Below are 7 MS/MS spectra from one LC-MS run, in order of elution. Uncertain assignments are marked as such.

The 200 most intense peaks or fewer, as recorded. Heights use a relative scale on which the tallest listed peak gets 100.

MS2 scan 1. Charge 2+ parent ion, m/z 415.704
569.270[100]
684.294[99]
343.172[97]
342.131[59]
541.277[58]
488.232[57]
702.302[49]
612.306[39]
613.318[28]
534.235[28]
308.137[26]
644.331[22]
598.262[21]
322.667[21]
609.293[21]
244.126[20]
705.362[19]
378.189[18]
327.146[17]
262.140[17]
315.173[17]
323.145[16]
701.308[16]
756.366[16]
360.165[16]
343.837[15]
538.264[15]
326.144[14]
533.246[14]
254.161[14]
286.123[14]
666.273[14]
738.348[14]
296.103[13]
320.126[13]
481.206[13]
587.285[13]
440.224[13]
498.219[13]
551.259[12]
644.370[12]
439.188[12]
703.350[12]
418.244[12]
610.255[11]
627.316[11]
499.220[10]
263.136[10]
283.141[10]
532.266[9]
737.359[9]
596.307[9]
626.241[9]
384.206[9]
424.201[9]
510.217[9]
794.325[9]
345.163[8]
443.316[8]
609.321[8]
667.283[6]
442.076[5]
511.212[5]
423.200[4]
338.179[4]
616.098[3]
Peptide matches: {"GERPEDK": 0.98}
PTMs: none; Bond coverage: 5 of 6; Protein's organism: Caulobacter vibrioides; Precursor neutral mass: 829.393 Da
Assigned peaks:
y2-H2O+	244.126
int RP	254.161
y2+	262.140
a3+	315.173
y5++	322.667
b3-NH3+	326.144
int PED	342.131
b3+	343.172
y6-H2O++	378.189
b4-NH3+	423.200
b4+	440.224
y4+	488.232
b5-H2O+	551.259
b5+	569.270
y5-NH3+	627.316
y5+	644.331
b6-H2O+	666.273
b6+	684.294
y6-NH3+	756.366

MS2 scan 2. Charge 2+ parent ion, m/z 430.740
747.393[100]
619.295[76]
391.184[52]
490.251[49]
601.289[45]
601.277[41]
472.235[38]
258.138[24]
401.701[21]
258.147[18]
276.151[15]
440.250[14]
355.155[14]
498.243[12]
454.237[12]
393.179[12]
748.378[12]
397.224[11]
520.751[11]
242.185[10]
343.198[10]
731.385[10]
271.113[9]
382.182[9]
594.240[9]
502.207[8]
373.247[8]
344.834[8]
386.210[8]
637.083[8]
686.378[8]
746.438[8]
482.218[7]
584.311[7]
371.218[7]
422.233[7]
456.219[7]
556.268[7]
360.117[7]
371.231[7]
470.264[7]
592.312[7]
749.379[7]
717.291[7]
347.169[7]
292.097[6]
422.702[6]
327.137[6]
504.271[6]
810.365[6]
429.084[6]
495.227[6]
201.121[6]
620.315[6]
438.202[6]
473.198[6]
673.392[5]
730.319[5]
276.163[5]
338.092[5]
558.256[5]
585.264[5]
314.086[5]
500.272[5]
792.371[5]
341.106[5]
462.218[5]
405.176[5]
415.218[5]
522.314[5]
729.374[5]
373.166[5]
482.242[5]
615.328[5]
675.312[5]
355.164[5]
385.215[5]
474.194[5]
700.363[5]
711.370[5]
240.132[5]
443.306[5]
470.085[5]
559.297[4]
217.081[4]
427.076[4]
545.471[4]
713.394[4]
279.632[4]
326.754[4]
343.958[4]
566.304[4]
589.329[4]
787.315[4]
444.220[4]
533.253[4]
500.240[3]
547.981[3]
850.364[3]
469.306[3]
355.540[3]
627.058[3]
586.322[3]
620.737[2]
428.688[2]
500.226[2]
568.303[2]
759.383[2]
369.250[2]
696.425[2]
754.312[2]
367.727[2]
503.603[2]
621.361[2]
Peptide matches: {"IKEVDEK": 0.85, "none of these": 0.15}
PTMs: none; Bond coverage: 5 of 6; Protein's organism: Caulobacter vibrioides; Precursor neutral mass: 859.465 Da
Assigned peaks:
b2+	242.185
y2-H2O+	258.147
y2+	276.151
b3+	371.231
y3-H2O+	373.166
y3+	391.184
prec-NH3++	422.233
y4-H2O+	472.235
y4+	490.251
b5-NH3+	568.303
y5-H2O+	601.277
y5+	619.295
y6-H2O+	729.374
y6+	747.393

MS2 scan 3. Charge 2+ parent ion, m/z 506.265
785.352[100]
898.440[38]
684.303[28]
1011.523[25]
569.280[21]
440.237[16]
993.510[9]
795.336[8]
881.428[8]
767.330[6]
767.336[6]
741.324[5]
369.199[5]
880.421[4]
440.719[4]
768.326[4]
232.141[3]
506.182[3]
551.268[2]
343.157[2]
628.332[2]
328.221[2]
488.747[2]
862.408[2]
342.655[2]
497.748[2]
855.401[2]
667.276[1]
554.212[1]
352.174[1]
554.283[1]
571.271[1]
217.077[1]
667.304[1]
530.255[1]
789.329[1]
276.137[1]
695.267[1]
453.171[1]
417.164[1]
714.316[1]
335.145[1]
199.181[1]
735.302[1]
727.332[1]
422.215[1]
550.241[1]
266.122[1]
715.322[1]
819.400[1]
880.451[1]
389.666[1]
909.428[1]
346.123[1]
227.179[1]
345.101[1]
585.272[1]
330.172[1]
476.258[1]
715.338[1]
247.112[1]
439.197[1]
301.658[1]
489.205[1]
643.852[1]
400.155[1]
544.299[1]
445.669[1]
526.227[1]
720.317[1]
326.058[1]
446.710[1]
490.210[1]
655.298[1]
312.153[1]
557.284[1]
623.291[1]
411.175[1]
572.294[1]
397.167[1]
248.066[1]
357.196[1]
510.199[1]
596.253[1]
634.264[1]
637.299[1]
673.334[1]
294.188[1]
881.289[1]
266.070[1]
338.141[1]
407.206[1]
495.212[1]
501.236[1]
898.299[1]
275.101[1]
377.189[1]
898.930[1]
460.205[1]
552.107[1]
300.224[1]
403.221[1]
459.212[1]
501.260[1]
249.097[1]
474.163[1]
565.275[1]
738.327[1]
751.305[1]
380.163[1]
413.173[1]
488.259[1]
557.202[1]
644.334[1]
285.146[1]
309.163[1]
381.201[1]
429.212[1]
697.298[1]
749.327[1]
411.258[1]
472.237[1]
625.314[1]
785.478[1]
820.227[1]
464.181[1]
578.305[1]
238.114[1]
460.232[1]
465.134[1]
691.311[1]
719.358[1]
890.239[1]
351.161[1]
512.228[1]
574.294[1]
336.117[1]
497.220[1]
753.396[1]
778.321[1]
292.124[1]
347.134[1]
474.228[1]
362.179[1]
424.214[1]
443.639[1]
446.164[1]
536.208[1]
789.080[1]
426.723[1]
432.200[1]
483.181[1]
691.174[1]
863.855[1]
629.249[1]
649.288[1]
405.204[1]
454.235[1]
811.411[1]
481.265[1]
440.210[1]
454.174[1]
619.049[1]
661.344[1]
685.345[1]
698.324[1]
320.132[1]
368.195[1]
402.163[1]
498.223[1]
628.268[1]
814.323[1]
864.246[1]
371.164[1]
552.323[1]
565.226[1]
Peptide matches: {"LLFDAGYGR": 0.70, "none of these": 0.30}
Precursor neutral mass: 1010.515 Da
Assigned peaks:
a2+	199.181
b2+	227.179
y2+	232.141
y8-H2O++	440.719
prec-NH3++	497.748
y7-H2O+	767.336
y7+	785.352
b8-H2O+	819.400
y8-H2O+	880.421
y8-NH3+	881.428
y8+	898.440
prec+	1011.523

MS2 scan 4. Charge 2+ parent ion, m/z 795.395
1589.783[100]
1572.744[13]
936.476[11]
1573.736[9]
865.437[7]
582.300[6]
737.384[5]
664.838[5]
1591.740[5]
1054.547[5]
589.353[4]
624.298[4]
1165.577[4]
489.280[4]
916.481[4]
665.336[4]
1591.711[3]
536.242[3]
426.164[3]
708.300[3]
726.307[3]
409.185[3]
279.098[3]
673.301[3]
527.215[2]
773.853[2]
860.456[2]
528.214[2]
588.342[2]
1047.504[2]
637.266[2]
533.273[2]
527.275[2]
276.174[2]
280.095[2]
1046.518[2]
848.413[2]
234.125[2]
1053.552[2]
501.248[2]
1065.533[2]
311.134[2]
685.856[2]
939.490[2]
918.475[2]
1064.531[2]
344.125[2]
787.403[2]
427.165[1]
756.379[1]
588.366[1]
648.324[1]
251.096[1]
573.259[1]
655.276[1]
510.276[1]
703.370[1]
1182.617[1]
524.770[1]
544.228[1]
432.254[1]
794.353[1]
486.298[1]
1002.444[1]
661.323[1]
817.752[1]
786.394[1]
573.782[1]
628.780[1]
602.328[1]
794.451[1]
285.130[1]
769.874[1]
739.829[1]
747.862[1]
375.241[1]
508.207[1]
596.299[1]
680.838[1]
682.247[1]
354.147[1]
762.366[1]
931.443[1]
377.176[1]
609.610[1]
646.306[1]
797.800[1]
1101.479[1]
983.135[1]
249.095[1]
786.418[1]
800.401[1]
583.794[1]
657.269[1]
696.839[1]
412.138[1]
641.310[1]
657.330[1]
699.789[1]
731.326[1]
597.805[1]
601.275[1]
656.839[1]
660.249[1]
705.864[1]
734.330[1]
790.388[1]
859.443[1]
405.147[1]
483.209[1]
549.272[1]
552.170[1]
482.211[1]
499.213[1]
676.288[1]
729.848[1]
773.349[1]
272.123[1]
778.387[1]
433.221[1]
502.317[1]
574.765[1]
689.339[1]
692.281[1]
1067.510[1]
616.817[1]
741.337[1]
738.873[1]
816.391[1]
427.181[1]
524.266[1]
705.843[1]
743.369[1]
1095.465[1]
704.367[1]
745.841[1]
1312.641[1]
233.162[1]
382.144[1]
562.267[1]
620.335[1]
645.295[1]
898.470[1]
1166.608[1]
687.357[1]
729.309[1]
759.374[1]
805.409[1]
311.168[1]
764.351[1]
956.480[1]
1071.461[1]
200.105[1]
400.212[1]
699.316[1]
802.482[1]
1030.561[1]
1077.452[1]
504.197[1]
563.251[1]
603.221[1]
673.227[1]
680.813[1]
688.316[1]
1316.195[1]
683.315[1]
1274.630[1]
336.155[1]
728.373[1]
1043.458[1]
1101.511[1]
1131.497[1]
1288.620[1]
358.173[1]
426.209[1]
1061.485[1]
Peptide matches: {"NFFQHGGVDVGGLSR": 0.90}
PTMs: none; Bond coverage: 10 of 14; Protein's organism: Caulobacter vibrioides; Precursor neutral mass: 1588.775 Da
Assigned peaks:
a2+	234.125
y3+	375.241
b3+	409.185
y4+	432.254
y5+	489.280
y11++	527.275
y12-H2O++	582.300
y6+	588.342
b5-NH3+	657.269
y13++	664.838
y13++ M+1	665.336
y7+	703.370
y7+ M+1	704.367
y14-NH3++	729.848
b6+	731.326
prec-H2O++	786.394
y10-H2O+	898.470
y10+	916.481
b9+	1002.444
y11+	1053.552
b10+	1101.511
prec+	1589.783
Likely co-fragmented peptide: YDFTQAQIDAYGAK (2+, m/z 795.88): b2+ 279.098, b3+ 426.164, b4+ 527.215, y6+ 624.298, b5+ 655.276, b6+ 726.307, y7+ 737.384, y8+ 865.437, y9+ 936.476, y10+ 1064.531, y11+ 1165.577

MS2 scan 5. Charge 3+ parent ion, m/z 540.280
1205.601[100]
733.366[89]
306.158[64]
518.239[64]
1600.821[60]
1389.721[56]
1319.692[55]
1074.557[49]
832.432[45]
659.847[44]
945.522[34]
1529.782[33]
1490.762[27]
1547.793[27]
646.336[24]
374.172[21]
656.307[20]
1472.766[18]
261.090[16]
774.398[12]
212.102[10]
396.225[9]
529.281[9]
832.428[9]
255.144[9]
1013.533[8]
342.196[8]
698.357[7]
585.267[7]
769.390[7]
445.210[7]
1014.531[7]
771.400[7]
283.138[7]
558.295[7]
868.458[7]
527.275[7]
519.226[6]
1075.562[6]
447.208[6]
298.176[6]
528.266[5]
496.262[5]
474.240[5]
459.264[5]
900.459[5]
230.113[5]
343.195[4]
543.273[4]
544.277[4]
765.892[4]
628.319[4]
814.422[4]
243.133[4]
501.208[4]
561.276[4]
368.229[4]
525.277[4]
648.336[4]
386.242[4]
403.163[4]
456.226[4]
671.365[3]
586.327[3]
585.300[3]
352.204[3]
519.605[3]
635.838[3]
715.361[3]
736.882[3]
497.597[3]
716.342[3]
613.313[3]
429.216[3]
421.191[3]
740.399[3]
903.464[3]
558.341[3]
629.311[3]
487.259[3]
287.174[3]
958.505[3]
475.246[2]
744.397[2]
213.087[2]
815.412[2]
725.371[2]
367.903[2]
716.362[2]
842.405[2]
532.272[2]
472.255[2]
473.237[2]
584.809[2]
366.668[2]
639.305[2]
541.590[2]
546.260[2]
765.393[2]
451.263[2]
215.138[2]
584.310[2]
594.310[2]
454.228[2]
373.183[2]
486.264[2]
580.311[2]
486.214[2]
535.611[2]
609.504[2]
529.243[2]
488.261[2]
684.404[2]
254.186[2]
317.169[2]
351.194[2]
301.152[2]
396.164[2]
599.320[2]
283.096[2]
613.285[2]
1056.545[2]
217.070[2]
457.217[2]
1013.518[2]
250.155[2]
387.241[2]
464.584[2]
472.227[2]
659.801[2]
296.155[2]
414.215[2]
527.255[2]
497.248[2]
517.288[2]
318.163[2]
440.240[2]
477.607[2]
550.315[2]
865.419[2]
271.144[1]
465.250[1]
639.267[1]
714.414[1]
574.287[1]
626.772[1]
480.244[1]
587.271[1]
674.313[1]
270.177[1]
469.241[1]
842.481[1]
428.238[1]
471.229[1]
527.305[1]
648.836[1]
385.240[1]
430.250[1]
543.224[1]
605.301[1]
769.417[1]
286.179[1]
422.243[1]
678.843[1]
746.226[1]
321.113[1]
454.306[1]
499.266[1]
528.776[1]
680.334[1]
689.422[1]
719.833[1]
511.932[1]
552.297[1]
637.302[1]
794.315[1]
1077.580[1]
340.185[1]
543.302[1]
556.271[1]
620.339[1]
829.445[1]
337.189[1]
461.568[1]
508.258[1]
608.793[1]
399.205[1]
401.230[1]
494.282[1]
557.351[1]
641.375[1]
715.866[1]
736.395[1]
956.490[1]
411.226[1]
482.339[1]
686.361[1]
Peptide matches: {"AGTALMEIVSKPDMR": 0.99}
PTMs: none; Bond coverage: 12 of 14; Protein's organism: Caulobacter vibrioides; Precursor neutral mass: 1617.818 Da
Assigned peaks:
b3-H2O+	212.102
int PD	213.087
int EI-CO	215.138
b3+	230.113
int EI	243.133
int ME	261.090
b4-H2O+	283.138
b4+	301.152
y2+	306.158
int GTAL	343.195
int LME	374.172
b5-H2O+	396.225
int ALME	445.210
int LMEI	487.259
int LMEI M+1	488.261
y13+++	497.597
y4-NH3+	501.208
y4+	518.239
y9-H2O++	528.776
y5-H2O+	628.319
y5-NH3+	629.311
y5+	646.336
b13-H2O++	648.336
b13-H2O++ M+1	648.836
b7-H2O+	656.307
y11++	659.847
b7+	674.313
y12-H2O++	686.361
y6-H2O+	715.361
y6-NH3+	716.342
y6-H2O+ M+1	716.362
y6+	733.366
y13-H2O++	736.882
y14-H2O++	765.393
y14-NH3++	765.892
b8-H2O+	769.390
y14++	774.398
y7-H2O+	814.422
y7-NH3+	815.412
y7+	832.432
b9-H2O+	868.458
y8+	945.522
y9-H2O+	1056.545
y9+	1074.557
y9+ M+1	1075.562
y10+	1205.601
y12+	1389.721
y13-H2O+	1472.766
y13+	1490.762
y14-H2O+	1529.782
y14+	1547.793

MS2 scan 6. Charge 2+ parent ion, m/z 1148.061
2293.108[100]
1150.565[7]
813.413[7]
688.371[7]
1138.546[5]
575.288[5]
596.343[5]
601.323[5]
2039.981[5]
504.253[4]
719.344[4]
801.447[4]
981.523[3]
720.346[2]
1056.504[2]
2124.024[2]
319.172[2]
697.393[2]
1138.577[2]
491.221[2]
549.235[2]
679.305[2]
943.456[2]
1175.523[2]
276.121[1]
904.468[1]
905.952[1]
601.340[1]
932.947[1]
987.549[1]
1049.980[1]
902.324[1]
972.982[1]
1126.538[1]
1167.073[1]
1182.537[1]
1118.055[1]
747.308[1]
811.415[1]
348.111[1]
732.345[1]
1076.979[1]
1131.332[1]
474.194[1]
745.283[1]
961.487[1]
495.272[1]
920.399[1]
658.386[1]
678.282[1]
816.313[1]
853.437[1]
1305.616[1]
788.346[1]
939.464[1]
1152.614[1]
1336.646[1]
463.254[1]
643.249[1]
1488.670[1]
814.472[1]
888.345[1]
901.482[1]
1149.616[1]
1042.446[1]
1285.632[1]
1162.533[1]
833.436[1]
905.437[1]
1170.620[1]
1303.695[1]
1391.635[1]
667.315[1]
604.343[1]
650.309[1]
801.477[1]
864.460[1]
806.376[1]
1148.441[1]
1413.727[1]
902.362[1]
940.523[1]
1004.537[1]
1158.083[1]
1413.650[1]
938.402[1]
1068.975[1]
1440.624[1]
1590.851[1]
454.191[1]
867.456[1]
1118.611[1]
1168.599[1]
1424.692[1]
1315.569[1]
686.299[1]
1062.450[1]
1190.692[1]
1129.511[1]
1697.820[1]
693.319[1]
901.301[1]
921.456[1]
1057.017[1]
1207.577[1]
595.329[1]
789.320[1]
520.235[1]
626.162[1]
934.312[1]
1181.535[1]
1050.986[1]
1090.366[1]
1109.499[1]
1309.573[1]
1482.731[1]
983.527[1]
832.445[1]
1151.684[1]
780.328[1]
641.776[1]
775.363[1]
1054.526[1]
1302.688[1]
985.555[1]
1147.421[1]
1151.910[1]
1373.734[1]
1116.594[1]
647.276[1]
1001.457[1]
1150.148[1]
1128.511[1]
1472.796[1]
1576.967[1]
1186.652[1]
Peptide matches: {"AIAPELSEAVWDAEPDPLTDR": 0.90}
PTMs: none; Bond coverage: 7 of 20; Protein's organism: Caulobacter vibrioides; Precursor neutral mass: 2294.107 Da
Assigned peaks:
y5+	601.323
b8+	811.415
y7+	813.413
b9-H2O+	864.460
b10+	981.523
y10+	1128.511
y12+	1413.650
b14+	1482.731
y18+	2039.981
Likely co-fragmented peptide: IGYASADQSWTESVLLAGQSGR (2+, m/z 1148.56): y3+ 319.172, y5+ 504.253, y6+ 575.288, y7+ 688.371, y11+ 1116.594, b12+ 1309.573

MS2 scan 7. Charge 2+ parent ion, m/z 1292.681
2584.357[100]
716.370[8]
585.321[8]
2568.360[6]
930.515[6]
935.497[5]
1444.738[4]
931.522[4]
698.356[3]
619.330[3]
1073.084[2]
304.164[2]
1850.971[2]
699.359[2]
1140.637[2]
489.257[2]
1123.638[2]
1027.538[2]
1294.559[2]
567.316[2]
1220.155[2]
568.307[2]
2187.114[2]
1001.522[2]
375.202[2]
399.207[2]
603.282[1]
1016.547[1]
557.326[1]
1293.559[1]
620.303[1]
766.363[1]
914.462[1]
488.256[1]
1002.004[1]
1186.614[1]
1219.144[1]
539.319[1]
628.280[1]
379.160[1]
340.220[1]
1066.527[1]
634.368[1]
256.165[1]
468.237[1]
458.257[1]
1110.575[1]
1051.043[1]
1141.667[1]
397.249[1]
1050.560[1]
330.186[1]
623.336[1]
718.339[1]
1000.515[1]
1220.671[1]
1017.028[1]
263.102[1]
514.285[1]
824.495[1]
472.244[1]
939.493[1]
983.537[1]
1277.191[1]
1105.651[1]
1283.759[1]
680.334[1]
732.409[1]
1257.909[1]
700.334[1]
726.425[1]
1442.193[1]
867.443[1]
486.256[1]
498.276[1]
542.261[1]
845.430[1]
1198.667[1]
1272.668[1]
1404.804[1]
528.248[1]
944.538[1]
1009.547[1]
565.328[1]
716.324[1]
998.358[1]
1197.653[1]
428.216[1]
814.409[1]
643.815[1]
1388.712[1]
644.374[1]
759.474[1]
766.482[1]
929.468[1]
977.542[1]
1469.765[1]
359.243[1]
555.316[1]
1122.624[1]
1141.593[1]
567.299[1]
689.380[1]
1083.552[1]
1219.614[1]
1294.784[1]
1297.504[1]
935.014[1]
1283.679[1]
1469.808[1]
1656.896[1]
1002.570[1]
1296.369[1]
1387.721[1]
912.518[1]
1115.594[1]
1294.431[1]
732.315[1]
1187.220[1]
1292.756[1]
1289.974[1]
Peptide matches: {"VIDASVMPTLIGGNTNAPTIMIAER": 0.90}
PTMs: none; Bond coverage: 14 of 24; Protein's organism: Caulobacter vibrioides; Precursor neutral mass: 2583.347 Da
Assigned peaks:
y2+	304.164
y3+	375.202
b5+	486.256
int PTLIGG	539.319
b6-H2O+	567.316
b6+	585.321
y5+	619.330
b7-H2O+	698.356
b7-H2O+ M+1	699.359
b7+	716.370
y6+	732.409
y8-H2O+	912.518
b9+	914.462
y8+	930.515
y8+ M+1	931.522
y18++	935.014
y9-H2O+	983.537
y19++	1000.515
b10-H2O+	1009.547
b10+	1027.538
y10+	1115.594
b11-H2O+	1122.624
b11+	1140.637
y23++	1186.614
b12+	1197.653
prec-H2O++	1283.679
y13+	1387.721
y13+ M+1	1388.712
y14+	1444.738
b15+	1469.765
y18-H2O+	1850.971
prec+	2584.357

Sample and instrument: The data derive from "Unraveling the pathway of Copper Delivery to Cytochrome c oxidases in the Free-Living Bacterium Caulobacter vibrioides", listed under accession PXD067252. The sample was sourced from Caulobacter vibrioides NA1000. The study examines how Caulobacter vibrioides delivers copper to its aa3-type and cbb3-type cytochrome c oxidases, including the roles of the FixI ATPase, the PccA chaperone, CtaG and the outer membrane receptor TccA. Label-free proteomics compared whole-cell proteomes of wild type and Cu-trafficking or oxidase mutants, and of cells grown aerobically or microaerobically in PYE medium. The sample: strain: NA1000; material: whole cells. Digestion enzyme: trypsin. The spectra were recorded on timsTOF Pro.